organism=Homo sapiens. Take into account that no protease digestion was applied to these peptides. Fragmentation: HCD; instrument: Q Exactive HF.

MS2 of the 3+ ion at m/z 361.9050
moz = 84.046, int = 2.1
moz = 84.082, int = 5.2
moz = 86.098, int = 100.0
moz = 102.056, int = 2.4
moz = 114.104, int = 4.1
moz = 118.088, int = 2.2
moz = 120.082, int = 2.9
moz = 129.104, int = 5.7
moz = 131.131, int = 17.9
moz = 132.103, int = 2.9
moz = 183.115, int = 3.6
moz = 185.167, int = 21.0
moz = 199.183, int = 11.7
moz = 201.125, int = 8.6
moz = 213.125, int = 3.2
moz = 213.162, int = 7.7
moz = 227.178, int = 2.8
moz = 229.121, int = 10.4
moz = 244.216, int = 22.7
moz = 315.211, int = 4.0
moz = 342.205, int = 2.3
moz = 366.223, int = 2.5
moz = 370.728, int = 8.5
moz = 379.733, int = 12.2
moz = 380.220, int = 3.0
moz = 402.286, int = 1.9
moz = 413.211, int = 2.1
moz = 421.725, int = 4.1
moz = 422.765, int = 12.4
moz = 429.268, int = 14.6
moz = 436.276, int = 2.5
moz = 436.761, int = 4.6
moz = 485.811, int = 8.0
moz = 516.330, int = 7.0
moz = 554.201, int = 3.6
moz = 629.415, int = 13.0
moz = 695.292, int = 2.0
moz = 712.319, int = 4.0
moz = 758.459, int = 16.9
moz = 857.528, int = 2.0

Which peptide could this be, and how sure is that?
- ILVEINKRV 99%

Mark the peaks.
E-H2O immonium	84.046
K-NH3 immonium	84.082
L/I immonium	86.098
E immonium	102.056
y1	118.088
int(LV-CO)	185.167
a2	199.183
int(VE-CO)	201.125
int(LV)	213.162
b2	227.178
int(VE)	229.121
y5++	315.211
int(LVE)	342.205
y6-H2O++	370.728
y6++	379.733
y3	402.286
y7++	429.268
y8++	485.811
y4	516.330
y5	629.415
y6	758.459
y7	857.528